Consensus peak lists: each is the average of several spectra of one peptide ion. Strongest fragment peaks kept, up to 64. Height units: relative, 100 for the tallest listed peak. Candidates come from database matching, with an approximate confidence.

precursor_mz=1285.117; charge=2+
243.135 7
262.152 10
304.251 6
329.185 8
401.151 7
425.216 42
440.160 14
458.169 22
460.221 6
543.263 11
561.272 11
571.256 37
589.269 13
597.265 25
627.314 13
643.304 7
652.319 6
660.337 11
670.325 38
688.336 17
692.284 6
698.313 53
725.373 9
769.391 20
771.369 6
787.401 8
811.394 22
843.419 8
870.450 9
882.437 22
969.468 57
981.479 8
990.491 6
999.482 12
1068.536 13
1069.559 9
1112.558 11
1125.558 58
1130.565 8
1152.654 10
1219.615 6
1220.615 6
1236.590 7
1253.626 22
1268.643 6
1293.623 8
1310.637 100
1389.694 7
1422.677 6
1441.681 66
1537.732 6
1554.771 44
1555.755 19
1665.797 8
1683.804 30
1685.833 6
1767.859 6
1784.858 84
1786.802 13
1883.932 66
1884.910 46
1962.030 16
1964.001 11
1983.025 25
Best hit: E(pyro)MGTGLVVTELM(ox)GQGVSAITGDYSR
Confidence: strong
PTMs: cyclisation to pyroglutamate on E1 and oxidation on M12
Molecular formula: C108H177N29O39S2
Theoretical neutral mass: 2568.2200 Da
Matched intensity: 51%
Bond coverage: 18 of 24
Species: Escherichia coli
Identified fragments: int. EL 243.14 | y(2) 262.15 | int. GTGL 329.19 | b(4) 401.15 | y(3) 425.22 | b(5)-H2O 440.16 | b(5) 458.17 | a(6) 543.26 | b(6) 571.26 | y(5) 597.27 | y(12)++ 627.31 | b(7)-H2O 652.32 | b(7) 670.33 | y(6) 698.31 | b(8) 769.39 | y(7) 811.39 | b(9) 870.45 | y(8) 882.44 | y(9) 969.47 | b(10)-H2O 981.48 | b(10) 999.48 | y(10) 1068.54 | y(11) 1125.56 | y(12)-NH3 1236.59 | y(12) 1253.63 | y(13)-NH3 1293.62 | y(13) 1310.64

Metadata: Source species: Escherichia coli. Fragmentation type: HCD.